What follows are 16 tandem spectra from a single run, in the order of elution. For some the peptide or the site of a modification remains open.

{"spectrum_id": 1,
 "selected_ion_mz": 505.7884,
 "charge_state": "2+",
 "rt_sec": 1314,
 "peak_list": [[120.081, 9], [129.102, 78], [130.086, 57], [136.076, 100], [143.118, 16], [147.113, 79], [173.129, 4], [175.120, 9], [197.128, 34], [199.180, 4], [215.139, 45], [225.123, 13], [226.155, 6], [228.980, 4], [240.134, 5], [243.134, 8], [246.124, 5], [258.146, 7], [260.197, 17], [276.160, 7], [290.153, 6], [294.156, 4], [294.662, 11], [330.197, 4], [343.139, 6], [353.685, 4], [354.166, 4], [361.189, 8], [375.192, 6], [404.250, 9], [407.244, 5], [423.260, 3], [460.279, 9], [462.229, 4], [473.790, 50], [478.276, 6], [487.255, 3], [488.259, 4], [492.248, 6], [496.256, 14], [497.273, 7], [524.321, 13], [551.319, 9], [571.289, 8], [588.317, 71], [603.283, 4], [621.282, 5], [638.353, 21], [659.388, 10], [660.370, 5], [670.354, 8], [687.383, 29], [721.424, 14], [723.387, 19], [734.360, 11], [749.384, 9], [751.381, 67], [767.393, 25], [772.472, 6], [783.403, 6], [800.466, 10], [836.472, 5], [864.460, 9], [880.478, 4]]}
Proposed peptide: M[Oxidation]K[Methyl]ALNYIK
Match confidence: good
Could also be: n/a
Modifications: oxidation on M1 and methylation on K2
Precursor error: -0.8 ppm
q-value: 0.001
Fragment assignments:
y1-H2O	129.102
y1-NH3	130.086
imm(Y)	136.076
y1	147.113
b2-CH4SO	226.155
y2	260.197
b2	290.153
b5++	294.662
b3	361.189
y3	423.260
precursor-CH4SO++	473.790
precursor-NH3++	497.273
b5-CH4SO	524.321
b5-NH3	571.289
b5	588.317
b6-CH4SO	687.383
y6	721.424
a6	723.387
b6-NH3	734.360
b6	751.381
b7-CH4SO	800.466
a7	836.472
b7	864.460

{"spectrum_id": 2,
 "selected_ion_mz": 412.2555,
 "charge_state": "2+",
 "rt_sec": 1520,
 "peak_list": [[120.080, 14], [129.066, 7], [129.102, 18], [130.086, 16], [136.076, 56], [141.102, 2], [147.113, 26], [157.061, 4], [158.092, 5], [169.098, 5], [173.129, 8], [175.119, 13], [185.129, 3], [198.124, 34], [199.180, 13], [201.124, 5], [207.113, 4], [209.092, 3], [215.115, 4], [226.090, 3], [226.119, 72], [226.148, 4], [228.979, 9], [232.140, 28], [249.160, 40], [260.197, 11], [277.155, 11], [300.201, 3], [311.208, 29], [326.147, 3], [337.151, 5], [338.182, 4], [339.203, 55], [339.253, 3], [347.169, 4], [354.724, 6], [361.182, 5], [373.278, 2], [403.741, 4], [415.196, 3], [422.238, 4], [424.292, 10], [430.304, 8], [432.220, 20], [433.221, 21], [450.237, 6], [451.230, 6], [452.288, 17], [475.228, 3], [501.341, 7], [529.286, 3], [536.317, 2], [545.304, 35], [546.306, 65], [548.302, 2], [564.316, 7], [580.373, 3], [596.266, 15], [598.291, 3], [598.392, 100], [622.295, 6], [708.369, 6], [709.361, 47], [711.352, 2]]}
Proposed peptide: PQPAGLIK
Match confidence: firm
Could also be: n/a
Modifications: none
Precursor error: +0.1 ppm
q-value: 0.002
Fragment assignments:
AG internal	129.066
y1-H2O	129.102
y1-NH3	130.086
PA-CO internal	141.102
y1	147.113
PA internal	169.098
a2	198.124
b2-NH3	209.092
b2	226.119
y2	260.197
PAGL internal	339.203
y3	373.278
precursor-NH3++	403.741
y4	430.304
b5-H2O	433.221
b5	451.230
PAGLI internal	452.288
y5	501.341
a6	536.317
b6-H2O	546.306
b6	564.316
y6	598.392

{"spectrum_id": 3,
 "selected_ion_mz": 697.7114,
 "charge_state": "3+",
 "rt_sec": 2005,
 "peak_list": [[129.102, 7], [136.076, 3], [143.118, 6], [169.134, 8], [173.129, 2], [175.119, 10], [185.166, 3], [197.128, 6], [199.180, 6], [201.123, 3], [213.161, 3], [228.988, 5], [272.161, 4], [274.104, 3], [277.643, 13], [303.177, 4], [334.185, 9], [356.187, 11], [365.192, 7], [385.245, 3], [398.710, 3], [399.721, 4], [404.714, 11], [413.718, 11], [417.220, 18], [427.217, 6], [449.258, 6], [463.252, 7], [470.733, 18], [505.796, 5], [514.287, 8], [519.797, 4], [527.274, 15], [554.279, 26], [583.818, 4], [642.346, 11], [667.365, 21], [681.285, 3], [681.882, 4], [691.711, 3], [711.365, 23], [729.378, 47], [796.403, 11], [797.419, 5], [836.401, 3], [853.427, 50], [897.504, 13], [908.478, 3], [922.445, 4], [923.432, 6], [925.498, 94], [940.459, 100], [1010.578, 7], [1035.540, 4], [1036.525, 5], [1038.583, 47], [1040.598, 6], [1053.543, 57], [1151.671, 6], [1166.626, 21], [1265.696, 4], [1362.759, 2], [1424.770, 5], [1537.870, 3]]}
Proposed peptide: KE[Methyl]LEQSPVILSGELHNQR
Match confidence: fair
Could also be: n/a
Fragment assignments:
PV-CO internal	169.134
LS-CO internal	173.129
y1	175.119
VI-CO internal	185.166
PV internal	197.128
LS internal	201.123
VI internal	213.161
b2	272.161
SGE internal	274.104
y4++	277.643
y2	303.177
y5++	334.185
b6-H2O++	356.187
b6++	365.192
b3	385.245
y6++	398.710
b7-H2O++	404.714
b7++	413.718
y3	417.220
y7++	427.217
b8++	463.252
y8++	470.733
b4	514.287
b9++	519.797
y9++	527.274
y4	554.279
y10++	583.818
b5	642.346
y5	667.365
y12++	681.882
precursor-H2O+++	691.711
b6-H2O	711.365
b6	729.378
y6	796.403
y7-NH3	836.401
y7	853.427
a8	897.504
b8-NH3	908.478
y8-H2O	922.445
y8-NH3	923.432
b8	925.498
y8	940.459
y9-H2O	1035.540
y9-NH3	1036.525
b9	1038.583
y9	1053.543
b10	1151.671
y10	1166.626
y11	1265.696
y12	1362.759
b13	1424.770

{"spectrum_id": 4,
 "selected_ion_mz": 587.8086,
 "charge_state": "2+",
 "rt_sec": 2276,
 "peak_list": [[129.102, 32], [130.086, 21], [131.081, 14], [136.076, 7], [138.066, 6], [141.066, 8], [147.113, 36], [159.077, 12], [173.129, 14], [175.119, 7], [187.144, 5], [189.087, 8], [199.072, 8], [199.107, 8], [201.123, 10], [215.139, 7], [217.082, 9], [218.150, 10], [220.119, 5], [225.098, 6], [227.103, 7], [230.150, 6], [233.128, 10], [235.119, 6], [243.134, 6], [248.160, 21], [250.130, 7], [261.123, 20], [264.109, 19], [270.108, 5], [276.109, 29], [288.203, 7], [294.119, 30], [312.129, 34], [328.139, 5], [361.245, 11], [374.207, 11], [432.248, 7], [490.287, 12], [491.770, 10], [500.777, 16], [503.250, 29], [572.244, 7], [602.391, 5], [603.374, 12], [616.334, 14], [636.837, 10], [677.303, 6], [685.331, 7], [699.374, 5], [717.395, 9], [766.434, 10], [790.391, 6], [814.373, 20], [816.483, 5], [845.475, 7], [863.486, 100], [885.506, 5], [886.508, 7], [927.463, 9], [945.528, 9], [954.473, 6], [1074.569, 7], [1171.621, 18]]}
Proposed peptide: SSHPYIELTK
Match confidence: firm
Could also be: n/a
Modifications: none
Precursor error: -0.3 ppm
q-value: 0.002
Fragment assignments:
y1-H2O	129.102
y1-NH3	130.086
imm(Y)	136.076
y1	147.113
LT-CO internal	187.144
LT internal	215.139
SH internal	225.098
y2-H2O	230.150
PY-CO internal	233.128
HP internal	235.119
IE internal	243.134
y2	248.160
PY internal	261.123
b3-H2O	294.119
b3	312.129
y3	361.245
PYI internal	374.207
y7++	432.248
y4	490.287
y8-H2O++	491.770
y8++	500.777
PYIE internal	503.250
b5	572.244
y5	603.374
PYIEL internal	616.334
b6	685.331
y6	766.434
b7	814.373
y7-H2O	845.475
y7	863.486
b8	927.463

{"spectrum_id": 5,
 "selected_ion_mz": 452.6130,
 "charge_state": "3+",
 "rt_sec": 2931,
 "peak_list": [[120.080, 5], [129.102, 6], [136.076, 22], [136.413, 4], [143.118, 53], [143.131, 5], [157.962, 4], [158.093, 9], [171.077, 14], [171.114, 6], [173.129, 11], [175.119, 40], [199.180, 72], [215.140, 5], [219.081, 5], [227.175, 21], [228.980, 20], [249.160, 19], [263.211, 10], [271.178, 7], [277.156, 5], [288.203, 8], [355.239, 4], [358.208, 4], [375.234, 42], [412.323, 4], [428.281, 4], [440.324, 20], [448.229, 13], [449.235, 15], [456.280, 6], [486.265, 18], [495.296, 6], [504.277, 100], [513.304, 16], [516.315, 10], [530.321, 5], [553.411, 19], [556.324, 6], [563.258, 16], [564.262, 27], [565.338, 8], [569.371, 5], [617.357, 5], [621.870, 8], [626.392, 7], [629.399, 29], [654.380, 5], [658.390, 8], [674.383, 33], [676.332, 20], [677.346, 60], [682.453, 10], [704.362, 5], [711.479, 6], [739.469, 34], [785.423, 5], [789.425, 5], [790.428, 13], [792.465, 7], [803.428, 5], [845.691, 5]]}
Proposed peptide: LIK[Methyl]ALEGIESLR
Match confidence: good
Could also be: n/a
Modifications: methylation on K3
Precursor error: -0.9 ppm
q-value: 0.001
Fragment assignments:
GI-CO internal	143.118
y1-NH3	158.093
GI internal	171.114
y1	175.119
a2	199.180
b2	227.175
y2-NH3	271.178
y2	288.203
y3-NH3	358.208
y3	375.234
b4	440.324
K[Methyl]ALE internal	456.280
y4-H2O	486.265
y4	504.277
b5	553.411
y10-H2O++	556.324
y10++	565.338
y5	617.357
y11++	621.870
y6	674.383
b6	682.453
a7	711.479
b7	739.469
y7-H2O	785.423
y7	803.428

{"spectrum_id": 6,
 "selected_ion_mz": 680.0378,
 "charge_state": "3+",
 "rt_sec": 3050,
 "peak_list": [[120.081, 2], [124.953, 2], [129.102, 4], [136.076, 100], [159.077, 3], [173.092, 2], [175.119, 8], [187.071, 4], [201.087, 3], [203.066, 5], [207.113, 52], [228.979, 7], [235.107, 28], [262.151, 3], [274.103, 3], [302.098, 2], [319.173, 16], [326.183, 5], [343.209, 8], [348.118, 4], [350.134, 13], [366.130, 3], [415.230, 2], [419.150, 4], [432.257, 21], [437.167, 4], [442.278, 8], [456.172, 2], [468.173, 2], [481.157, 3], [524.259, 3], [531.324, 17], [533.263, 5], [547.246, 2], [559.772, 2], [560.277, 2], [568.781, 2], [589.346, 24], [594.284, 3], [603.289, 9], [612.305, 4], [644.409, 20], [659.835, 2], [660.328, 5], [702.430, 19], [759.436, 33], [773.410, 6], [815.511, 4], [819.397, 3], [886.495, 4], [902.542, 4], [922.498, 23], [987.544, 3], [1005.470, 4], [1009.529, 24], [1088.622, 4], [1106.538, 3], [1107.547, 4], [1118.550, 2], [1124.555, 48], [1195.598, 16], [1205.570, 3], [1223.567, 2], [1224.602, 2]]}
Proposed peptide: EAVK[Methyl]EHEIDASIIFVPAR
Match confidence: tentative
Could also be: EAVKE[Methyl]HEIDASIIFVPAR [speculative]; EAVKEHE[Methyl]IDASIIFVPAR [speculative]
Too few site-determining ions to place the modification firmly.
Fragment assignments under the best match:
imm(F)	120.081
a2	173.092
y1	175.119
b2	201.087
DAS internal	274.103
y3-NH3	326.183
y3	343.209
y4	442.278
b9-H2O++	524.259
b9++	533.263
b10-H2O++	559.772
b10-NH3++	560.277
b10++	568.781
y5	589.346
b11-H2O++	603.289
b11++	612.305
b12-H2O++	659.835
b12-NH3++	660.328
y6	702.430
y7	815.511
b7-H2O	819.397
y8	902.542
y10	1088.622
b10-H2O	1118.550
b11-H2O	1205.570

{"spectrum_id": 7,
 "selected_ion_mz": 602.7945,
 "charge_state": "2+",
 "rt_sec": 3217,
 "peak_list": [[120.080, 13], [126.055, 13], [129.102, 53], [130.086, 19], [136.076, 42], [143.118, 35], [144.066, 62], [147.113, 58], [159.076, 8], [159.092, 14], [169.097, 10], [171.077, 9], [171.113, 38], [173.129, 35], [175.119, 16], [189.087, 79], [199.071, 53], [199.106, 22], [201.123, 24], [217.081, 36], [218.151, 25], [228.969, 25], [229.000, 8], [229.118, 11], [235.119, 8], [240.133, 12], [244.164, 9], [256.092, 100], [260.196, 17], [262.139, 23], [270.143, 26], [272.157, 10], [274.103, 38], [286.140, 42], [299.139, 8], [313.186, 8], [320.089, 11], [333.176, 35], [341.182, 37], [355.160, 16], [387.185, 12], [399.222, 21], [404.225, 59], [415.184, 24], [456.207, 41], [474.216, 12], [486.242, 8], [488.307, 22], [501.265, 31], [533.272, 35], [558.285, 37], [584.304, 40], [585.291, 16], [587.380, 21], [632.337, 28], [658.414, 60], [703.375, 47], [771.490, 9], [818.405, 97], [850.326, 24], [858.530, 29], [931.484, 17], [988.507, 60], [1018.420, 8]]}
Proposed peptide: unknown

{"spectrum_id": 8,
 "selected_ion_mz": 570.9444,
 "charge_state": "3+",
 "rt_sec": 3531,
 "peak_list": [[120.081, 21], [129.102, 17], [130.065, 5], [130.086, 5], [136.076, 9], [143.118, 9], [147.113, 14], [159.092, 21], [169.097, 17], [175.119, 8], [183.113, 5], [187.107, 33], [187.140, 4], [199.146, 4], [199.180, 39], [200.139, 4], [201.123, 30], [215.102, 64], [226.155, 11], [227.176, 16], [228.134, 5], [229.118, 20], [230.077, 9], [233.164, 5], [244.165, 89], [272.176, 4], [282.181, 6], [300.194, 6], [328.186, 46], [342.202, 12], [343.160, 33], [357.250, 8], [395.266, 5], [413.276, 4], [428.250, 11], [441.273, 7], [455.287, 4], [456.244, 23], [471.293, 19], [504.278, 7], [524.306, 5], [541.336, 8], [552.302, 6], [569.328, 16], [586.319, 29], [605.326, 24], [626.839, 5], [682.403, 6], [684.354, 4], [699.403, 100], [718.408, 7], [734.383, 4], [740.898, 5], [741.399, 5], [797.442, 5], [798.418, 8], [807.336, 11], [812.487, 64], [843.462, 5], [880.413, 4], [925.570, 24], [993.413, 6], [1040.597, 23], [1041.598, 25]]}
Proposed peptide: MAK[Methyl]DMSEWITSLER
Match confidence: speculative
Could also be: MAKD[Methyl]MSEWITSLER [speculative]; MAKDMSE[Methyl]WITSLER [speculative]
Too few site-determining ions to place the modification firmly.
Fragment assignments under the best match:
imm(W)	159.092
y1	175.119
y4	504.278
y5	605.326
y6	718.408
b7	807.336
b8	993.413

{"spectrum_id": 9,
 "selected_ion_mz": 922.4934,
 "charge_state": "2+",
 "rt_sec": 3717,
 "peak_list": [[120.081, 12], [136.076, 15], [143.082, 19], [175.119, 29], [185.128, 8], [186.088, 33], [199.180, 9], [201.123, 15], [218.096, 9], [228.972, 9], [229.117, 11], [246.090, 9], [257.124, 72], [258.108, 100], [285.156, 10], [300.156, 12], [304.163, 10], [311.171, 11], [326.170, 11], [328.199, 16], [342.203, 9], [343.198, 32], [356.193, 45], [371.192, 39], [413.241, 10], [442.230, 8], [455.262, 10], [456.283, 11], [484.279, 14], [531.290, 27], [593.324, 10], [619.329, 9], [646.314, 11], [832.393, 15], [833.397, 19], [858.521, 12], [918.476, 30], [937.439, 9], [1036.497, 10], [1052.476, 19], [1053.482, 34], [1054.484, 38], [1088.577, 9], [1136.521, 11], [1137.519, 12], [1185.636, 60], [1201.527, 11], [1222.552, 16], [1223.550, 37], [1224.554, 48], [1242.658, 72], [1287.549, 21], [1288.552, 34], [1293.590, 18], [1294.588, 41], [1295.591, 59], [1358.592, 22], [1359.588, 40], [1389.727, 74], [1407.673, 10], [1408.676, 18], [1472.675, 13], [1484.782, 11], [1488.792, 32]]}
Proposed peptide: ANAVVFGPGLGLEEE[Methyl]TVK
Match confidence: speculative
Could also be: ANAVVFGPGLGLEE[Methyl]ETVK [speculative]; ANAVVFGPGLGLEEETVK[Methyl] [speculative]
Too few site-determining ions to place the modification firmly.
Fragment assignments under the best match:
imm(F)	120.081
b2	186.088
b3	257.124
NAV internal	285.156
GLE internal	300.156
VFG internal	304.163
a4	328.199
b4	356.193
LGLE internal	413.241
b5	455.262
y11++	593.324
y5	619.329
y8	918.476
y10	1088.577
y11	1185.636
y12	1242.658
y13	1389.727
y14	1488.792

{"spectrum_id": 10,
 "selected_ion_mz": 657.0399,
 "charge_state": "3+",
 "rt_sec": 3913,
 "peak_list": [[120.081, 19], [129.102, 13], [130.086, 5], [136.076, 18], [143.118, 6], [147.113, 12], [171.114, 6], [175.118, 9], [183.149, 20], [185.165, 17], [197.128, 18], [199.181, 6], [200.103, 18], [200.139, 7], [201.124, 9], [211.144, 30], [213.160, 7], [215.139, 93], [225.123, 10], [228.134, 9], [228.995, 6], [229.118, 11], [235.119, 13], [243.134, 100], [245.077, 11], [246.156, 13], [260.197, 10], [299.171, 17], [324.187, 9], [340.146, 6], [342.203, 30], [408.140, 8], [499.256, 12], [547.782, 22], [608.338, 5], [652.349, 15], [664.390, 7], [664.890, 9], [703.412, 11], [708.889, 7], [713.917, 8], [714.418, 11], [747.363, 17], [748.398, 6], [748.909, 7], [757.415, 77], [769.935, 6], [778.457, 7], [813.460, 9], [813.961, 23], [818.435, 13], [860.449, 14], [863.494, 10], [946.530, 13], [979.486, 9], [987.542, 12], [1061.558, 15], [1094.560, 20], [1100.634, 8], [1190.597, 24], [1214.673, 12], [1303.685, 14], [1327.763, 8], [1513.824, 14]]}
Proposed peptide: IEVIPLIEDKDSLLNTR isolated at M+1
Match confidence: firm
Could also be: n/a
Modifications: none
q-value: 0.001
Fragment assignments:
y1	175.118
IP-CO internal	183.149
VI-CO internal	185.165
LN-CO internal	200.139
SL internal	201.124
IP internal	211.144
VI internal	213.160
a2	215.139
b2-H2O	225.123
LN internal	228.134
EV internal	229.118
b2	243.134
ED internal	245.077
b3-H2O	324.187
b3	342.203
y11++	652.349
y6	703.412
y12++	708.889
y13-NH3++	748.909
y13++	757.415
y14++	813.961
y7	818.435
y15++	863.494
y8	946.530
y9	1061.558
y10	1190.597
y11	1303.685
y13	1513.824

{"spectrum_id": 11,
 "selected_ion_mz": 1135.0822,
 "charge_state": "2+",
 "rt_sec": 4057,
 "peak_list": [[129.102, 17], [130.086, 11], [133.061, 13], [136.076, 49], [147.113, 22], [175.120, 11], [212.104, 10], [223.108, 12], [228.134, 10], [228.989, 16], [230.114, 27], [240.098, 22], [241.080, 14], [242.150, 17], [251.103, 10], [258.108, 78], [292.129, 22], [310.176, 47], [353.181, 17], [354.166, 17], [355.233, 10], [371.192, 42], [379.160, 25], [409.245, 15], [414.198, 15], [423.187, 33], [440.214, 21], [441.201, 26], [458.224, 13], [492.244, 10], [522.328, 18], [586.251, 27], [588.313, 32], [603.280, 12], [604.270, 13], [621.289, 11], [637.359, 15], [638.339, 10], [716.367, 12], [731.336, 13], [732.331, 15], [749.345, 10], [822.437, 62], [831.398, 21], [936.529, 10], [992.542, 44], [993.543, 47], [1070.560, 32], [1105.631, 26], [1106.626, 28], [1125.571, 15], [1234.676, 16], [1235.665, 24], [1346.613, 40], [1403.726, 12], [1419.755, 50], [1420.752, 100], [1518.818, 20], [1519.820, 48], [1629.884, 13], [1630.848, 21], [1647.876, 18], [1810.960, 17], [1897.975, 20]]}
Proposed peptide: no confident match

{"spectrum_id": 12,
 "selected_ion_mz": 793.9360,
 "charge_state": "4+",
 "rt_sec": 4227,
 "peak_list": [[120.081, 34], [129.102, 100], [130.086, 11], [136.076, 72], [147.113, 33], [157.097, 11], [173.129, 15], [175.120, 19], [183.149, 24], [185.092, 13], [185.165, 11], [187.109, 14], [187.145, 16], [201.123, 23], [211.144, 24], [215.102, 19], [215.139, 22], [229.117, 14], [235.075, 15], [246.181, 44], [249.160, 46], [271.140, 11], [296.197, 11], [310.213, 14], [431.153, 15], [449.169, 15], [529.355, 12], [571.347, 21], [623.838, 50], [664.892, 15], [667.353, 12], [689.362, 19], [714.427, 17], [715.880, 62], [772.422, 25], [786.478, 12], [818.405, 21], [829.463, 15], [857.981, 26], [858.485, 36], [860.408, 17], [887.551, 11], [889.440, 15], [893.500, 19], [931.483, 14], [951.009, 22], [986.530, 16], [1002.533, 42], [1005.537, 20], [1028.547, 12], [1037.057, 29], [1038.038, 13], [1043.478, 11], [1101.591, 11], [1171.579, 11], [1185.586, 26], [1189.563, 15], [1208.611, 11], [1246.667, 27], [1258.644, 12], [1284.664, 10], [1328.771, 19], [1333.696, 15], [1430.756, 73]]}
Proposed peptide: VDSM[Oxidation]ISNLTKPLVTIIPSPFSESKPIDVK isolated at M+1
Match confidence: good
Could also be: n/a
Modifications: oxidation on M4
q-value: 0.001
Fragment assignments:
imm(F)	120.081
y1-H2O	129.102
y1-NH3	130.086
y1	147.113
a2	187.109
b2	215.102
y2	246.181
PLV internal	310.213
b4	449.169
y5	571.347
y11++	623.838
y12++	667.353
y13++	715.880
y14++	772.422
y7	786.478
b11-NH3	1185.586
y11	1246.667
y12	1333.696
y13	1430.756

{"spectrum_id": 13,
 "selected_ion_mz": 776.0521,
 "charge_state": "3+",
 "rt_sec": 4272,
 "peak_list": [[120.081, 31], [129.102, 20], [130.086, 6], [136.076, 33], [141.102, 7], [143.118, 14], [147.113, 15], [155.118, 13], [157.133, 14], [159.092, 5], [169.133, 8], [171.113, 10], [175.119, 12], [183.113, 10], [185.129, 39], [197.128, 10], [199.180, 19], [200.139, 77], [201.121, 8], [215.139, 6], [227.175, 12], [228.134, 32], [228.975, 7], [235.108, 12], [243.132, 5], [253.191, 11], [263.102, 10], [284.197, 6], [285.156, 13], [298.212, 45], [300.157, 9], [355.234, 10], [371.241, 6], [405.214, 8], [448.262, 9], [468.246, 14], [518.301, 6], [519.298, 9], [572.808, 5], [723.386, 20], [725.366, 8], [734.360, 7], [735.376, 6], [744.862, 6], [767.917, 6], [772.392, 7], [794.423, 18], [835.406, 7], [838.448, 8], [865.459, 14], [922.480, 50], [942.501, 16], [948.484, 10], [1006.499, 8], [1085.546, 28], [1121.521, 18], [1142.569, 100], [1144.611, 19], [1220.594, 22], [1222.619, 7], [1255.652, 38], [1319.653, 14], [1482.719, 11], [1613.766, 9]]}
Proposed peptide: none found

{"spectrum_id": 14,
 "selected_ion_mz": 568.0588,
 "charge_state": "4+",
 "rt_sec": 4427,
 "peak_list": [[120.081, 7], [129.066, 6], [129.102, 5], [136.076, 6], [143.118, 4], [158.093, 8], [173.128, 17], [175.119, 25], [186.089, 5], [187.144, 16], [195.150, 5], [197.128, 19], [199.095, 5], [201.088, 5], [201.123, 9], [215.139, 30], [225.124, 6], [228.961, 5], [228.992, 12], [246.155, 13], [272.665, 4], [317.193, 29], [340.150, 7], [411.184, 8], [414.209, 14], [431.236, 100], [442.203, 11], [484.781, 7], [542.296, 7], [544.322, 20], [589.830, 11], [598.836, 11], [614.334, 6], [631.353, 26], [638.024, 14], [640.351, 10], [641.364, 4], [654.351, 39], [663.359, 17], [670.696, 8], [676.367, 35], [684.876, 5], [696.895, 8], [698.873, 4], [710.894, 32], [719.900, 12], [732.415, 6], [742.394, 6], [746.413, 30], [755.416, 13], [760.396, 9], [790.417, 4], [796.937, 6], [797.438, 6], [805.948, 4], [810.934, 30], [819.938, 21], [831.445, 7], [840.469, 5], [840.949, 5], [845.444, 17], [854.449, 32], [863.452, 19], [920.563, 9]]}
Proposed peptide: EIDALQK[Methyl]LRDEIAESLNAAR
Match confidence: tentative
Could also be: EIDALQKLRD[Methyl]EIAESLNAAR [speculative]; EIDALQKLR[Methyl]DEIAESLNAAR [speculative]
Too few site-determining ions to place the modification firmly.
Fragment assignments under the best match:
y1-NH3	158.093
SL-CO internal	173.128
y1	175.119
NA internal	186.089
AE internal	201.088
SL internal	201.123
a2	215.139
b2-H2O	225.124
y2	246.155
y5++	272.665
y3	317.193
b3-H2O	340.150
b4-H2O	411.184
y4-NH3	414.209
y4	431.236
y5	544.322
b10-H2O++	589.830
b10++	598.836
y6	631.353
y17+++	638.024
b11-H2O++	654.351
b11++	663.359
y18+++	676.367
b12-H2O++	710.894
b12++	719.900
y7-H2O	742.394
b13-H2O++	746.413
b13++	755.416
y7	760.396
b14-H2O++	810.934
b14++	819.938
b15-H2O++	854.449
b15++	863.452

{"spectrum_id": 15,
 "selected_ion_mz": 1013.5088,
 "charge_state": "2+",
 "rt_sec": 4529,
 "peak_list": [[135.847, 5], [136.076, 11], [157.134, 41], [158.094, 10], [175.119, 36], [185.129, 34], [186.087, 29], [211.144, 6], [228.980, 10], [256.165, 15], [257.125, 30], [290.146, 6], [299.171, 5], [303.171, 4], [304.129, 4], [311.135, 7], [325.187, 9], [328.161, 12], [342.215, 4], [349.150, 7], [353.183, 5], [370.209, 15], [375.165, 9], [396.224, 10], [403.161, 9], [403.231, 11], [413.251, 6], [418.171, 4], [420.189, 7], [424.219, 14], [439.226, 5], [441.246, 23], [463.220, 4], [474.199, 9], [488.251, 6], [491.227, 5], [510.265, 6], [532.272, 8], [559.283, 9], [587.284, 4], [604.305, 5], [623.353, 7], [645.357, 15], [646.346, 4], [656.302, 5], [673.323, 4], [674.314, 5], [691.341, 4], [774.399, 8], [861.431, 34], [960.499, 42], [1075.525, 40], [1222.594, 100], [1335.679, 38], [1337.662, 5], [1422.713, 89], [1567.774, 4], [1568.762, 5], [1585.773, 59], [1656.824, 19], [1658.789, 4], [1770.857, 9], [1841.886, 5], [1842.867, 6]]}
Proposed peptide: none found

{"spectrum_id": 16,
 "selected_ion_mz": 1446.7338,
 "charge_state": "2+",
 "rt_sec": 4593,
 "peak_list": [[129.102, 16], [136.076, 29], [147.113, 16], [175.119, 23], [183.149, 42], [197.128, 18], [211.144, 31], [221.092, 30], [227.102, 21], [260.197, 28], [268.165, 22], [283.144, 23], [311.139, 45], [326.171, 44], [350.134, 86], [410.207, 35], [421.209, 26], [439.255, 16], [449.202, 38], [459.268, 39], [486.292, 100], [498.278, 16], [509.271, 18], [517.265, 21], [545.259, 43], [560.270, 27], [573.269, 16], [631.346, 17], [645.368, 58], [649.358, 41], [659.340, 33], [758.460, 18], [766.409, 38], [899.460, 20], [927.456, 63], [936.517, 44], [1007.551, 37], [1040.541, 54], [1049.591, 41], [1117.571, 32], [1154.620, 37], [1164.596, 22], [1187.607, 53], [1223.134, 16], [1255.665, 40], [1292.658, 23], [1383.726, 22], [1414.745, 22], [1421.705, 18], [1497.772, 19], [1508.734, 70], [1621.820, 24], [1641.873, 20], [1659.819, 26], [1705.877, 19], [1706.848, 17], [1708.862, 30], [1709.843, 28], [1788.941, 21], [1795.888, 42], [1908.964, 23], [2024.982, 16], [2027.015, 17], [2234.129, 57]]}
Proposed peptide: unknown

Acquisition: Recorded for this sample: organism: Metallosphaera javensis and Candidatus Micrarchaeota ARM-1; material: whole cells; treatment: co-culture with symbiont ARM-1. Protein digestion was performed with trypsin. Instrument = Orbitrap Exploris 480; fragmentation = HCD.